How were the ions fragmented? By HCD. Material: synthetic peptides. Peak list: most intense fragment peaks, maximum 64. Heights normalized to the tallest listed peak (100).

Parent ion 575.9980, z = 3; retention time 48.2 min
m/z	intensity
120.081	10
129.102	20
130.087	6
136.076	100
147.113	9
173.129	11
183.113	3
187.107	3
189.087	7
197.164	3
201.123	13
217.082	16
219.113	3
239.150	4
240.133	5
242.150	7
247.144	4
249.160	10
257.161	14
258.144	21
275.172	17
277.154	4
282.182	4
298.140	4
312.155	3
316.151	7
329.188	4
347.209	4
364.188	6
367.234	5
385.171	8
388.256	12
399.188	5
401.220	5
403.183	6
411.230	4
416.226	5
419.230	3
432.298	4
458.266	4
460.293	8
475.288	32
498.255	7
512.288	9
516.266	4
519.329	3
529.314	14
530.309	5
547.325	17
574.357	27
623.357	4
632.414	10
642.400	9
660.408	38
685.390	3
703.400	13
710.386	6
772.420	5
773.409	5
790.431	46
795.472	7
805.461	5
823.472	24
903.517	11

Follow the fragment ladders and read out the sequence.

Precursor neutral mass is 1724.972 Da (m/z 575.9980, charge state 3+).

With water plus a proton (19.018) as the starting point, the y ladder from the C-terminus reads:
y1 147.113: +128.095 = K
y2 275.172: +128.059 = Q
y3 388.256: +113.084 = L/I
y4 475.288: +87.032 = S
y5 574.357: +99.069 = V
y6 703.400: +129.043 = E
y7 790.431: +87.031 = S
y8 903.517: +113.086 = L/I
From the end of the y ladder to the whole peptide (MH+): 822.46 = an unresolved gap

b ladder, read from the N-terminal end, beginning with a proton (1.007):
b? 347.209: +346.202 = an unresolved gap
b? 460.293: +113.084 = L/I
b? 547.325: +87.032 = S
b? 660.408: +113.083 = L/I
b? 823.472: +163.064 = Y

Putting the steps together: [346.202 Da]LSLYLSEVSLQK. This is not a full sequence. Each L may be isoleucine.

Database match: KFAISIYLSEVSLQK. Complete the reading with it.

Gap 346.202 -> KFA (346.200)
Peptide mass: 1724.971 Da (calculated).

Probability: 99%
Explained peaks:
120.08 imm(F)
129.10 y1-H2O
130.09 y1-NH3
136.08 imm(Y)
147.11 y1
173.13 int. IS-CO
183.11 int. IS-H2O
187.11 int. VS
189.09 int. SE-CO
201.12 int. IS
217.08 int. SE
219.11 int. FA
242.15 int. LQ
249.16 int. IY-CO
257.16 y2-H2O
258.14 y2-NH3
275.17 y2
277.15 int. IY
298.14 int. SEV-H2O
316.15 int. SEV
347.21 b3
364.19 int. SIY
388.26 y3
403.18 int. SEVS
419.23 int. FAIS
432.30 a4
458.27 y4-NH3
460.29 b4
475.29 y4
519.33 a5
529.31 b5-H2O
547.33 b5
574.36 y5
632.41 a6
642.40 b6-H2O
660.41 b6
685.39 y6-H2O
703.40 y6
772.42 y7-H2O
773.41 y7-NH3
790.43 y7
795.47 a7
805.46 b7-H2O
823.47 b7
903.52 y8